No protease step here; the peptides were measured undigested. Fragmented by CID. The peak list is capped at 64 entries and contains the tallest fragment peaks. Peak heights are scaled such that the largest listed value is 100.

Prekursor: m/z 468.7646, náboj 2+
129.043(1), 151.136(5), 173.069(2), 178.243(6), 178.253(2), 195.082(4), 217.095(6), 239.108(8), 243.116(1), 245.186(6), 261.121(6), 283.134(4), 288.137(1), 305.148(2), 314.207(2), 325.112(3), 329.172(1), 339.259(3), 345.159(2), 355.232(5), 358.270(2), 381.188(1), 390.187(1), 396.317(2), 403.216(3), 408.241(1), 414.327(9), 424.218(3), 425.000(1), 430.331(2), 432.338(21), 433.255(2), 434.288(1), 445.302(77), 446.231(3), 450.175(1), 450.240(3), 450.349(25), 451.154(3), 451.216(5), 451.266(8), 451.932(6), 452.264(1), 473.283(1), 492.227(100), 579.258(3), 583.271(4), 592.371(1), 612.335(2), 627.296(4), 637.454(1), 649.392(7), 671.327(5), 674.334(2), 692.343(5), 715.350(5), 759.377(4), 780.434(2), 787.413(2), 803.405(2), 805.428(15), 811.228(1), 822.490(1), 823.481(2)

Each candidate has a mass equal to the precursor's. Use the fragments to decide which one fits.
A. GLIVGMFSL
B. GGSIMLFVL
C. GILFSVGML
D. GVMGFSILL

Candidate D, GVMGFSILL. Matched b and y ion counts: 1 for A, 2 for B, 1 for C and 12 for D.

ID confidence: 0.98
Peaks accounted for:
y2	245.186
b3	288.137
int. SIL	314.207
b4	345.159
y3	358.270
y4	445.302
b5	492.227
b6	579.258
y5	592.371
y6	649.392
b7-H2O	674.334
b7	692.343
y7	780.434
b8-H2O	787.413
b8	805.428